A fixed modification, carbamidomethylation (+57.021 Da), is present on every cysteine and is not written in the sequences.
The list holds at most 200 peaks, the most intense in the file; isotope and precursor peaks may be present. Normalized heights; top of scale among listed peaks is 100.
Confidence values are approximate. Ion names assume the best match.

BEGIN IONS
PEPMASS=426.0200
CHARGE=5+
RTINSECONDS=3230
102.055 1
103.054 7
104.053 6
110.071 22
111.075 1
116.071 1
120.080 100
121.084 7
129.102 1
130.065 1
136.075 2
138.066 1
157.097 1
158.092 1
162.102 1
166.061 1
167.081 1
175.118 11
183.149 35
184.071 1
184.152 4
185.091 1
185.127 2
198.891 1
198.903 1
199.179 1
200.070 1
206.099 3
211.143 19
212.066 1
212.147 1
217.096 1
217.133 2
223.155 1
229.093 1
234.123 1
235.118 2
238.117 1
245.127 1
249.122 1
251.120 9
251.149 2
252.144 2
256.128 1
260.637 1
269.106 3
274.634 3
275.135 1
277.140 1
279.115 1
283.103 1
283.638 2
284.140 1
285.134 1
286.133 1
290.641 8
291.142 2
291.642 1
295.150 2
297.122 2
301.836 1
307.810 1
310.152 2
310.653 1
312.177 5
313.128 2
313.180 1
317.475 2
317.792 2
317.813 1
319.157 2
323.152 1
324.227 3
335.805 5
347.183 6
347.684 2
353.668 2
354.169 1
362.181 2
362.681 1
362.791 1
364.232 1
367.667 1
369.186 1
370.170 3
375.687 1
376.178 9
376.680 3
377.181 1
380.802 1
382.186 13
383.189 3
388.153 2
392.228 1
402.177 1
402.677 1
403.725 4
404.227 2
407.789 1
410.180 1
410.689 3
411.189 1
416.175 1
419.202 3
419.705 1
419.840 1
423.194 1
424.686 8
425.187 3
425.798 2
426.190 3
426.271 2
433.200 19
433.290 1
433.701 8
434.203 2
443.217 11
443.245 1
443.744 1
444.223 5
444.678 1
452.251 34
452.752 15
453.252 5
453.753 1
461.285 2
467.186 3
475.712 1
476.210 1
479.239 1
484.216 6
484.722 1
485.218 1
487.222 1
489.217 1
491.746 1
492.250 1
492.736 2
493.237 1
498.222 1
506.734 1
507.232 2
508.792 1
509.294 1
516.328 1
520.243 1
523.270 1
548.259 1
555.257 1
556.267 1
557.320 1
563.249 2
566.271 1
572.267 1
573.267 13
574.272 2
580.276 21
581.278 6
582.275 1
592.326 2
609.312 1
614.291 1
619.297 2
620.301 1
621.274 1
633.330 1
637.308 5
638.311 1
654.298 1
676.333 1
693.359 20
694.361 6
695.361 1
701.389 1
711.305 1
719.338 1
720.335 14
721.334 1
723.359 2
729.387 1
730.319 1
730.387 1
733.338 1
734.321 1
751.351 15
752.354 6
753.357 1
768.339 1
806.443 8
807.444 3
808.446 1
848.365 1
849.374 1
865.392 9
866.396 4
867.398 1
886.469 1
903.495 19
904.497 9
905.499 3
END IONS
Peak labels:
175.118 → y(1)
312.177 → y(2)
443.217 → y(3)
580.276 → y(4)
290.641 → y(4)^2+
693.359 → y(5)
347.183 → y(5)^2+
806.443 → y(6)
403.725 → y(6)^2+
903.495 → y(7)
452.251 → y(7)^2+
301.836 → y(7)^3+
508.792 → y(8)^2+
557.320 → y(9)^2+
245.127 → b(2)
382.186 → b(3)
479.239 → b(4)
566.271 → b(5)
283.638 → b(5)^2+
637.308 → b(6)
319.157 → b(6)^2+
751.351 → b(7)
376.178 → b(7)^2+
865.392 → b(8)
433.200 → b(8)^2+
506.734 → b(9)^2+
555.257 → b(10)^2+
158.092 → y(1)-17
295.150 → y(2)-17
563.249 → y(4)-17
676.333 → y(5)-17
886.469 → y(7)-17
548.259 → b(5)-18
274.634 → b(5)-18^2+
619.297 → b(6)-18
310.152 → b(6)-18^2+
733.338 → b(7)-18
734.321 → b(7)-17
367.667 → b(7)-17^2+
848.365 → b(8)-17
498.222 → b(9)-17^2+
217.133 → a(2)
609.312 → a(6)
723.359 → a(7)
157.097 → int PS-28
167.081 → int PS-18
183.149 → int PI-28
185.091 → int PS
211.143 → int PI
223.155 → int LH-28
229.093 → int NN
235.118 → int HP
238.117 → int PSA-18
251.149 → int LH
256.128 → int PSA
269.106 → int HM
285.134 → int FH
324.227 → int IPL
364.232 → int LLH
370.170 → int PSAN
461.285 → int PLLH
484.216 → int PSANN
592.326 → int PLLHM
729.387 → int PLLHMH
104.053 → imm. M
110.071 → imm. H
120.080 → imm. F
111.075 → imm. H 13C
121.084 → imm. F 13C
184.152 → int PI-28 13C
212.147 → int PI 13C
275.135 → b(5)-18^2+ 13C
284.140 → b(5)^2+ 13C
291.142 → y(4)^2+ 13C
291.642 → y(4)^2+ 13C2
310.653 → b(6)-18^2+ 13C
313.180 → y(2) 13C
347.684 → y(5)^2+ 13C
376.680 → b(7)^2+ 13C
377.181 → b(7)^2+ 13C2
383.189 → b(3) 13C
404.227 → y(6)^2+ 13C
433.701 → b(8)^2+ 13C
434.203 → b(8)^2+ 13C2
444.223 → y(3) 13C
452.752 → y(7)^2+ 13C
453.252 → y(7)^2+ 13C2
453.753 → y(7)^2+ 13C3
485.218 → int PSANN 13C
507.232 → b(9)^2+ 13C
509.294 → y(8)^2+ 13C
581.278 → y(4) 13C
620.301 → b(6)-18 13C
638.311 → b(6) 13C
694.361 → y(5) 13C
695.361 → y(5) 13C2
730.387 → int PLLHMH 13C
752.354 → b(7) 13C
753.357 → b(7) 13C2
807.444 → y(6) 13C
808.446 → y(6) 13C2
849.374 → b(8)-17 13C
866.396 → b(8) 13C
867.398 → b(8) 13C2
904.497 → y(7) 13C
905.499 → y(7) 13C2
Best match: PFHPSANNFPIPLLHMHR with an M+1 precursor
Estimated probability: 90%
Could also be: none
Modified residues: none
Molecular formula: C99H145N29O22S
Precursor neutral mass: 2125.064 Da (M+1 peak)
Order not shown by the fragments: P1-F2

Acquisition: Species of origin: Homo sapiens. The sample: strain: HEK293; material: cells; extract: total proteome; method: SILAC labelling; fraction: 14. Digest: trypsin. Fragmentation: HCD.